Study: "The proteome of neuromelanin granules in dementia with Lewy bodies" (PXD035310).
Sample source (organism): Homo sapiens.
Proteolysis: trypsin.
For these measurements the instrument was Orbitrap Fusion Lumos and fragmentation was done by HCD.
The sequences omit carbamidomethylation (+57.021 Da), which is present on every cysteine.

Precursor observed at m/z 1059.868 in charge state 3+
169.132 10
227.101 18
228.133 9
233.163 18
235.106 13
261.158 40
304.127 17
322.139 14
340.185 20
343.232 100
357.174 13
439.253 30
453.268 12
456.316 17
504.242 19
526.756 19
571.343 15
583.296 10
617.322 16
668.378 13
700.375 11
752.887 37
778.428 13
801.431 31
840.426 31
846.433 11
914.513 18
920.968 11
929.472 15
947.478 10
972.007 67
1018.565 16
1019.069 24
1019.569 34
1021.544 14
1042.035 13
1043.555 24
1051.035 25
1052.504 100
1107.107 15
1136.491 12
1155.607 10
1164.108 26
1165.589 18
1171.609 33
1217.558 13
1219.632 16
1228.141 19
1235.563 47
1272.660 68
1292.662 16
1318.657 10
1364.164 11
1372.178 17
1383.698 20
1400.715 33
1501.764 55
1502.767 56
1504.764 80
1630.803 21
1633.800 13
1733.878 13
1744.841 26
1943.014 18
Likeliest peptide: YASICQQN[Deamidated]GIVPIVEPEILPDGDHDLKR [0.85]; something unlisted [0.15]
Calculated mass: 3176.5812 Da; Matched intensity: 42%; Cleavages seen: 13 of 27; Observed mass: 3176.582 Da
Peak assignments: 668.38 = y5; 840.43 = y7; 1052.50 = y9; 526.76 = y9²⁺; 1165.59 = y10; 583.30 = y10²⁺; 1504.76 = y13; 752.89 = y13²⁺; 1633.80 = y14; 1943.01 = y17; 972.01 = y17²⁺; 1021.54 = y18²⁺; 1164.11 = y21²⁺; 1228.14 = y22²⁺; 1372.18 = y24²⁺; 235.11 = b2; 322.14 = b3; 1136.49 = b10; 1235.56 = b11; 1219.63 = y22-NH3²⁺; 304.13 = b3-H2O; 1217.56 = b11-H2O; 340.19 = internal PEI; 439.25 = internal PIVE; 453.27 = internal PEIL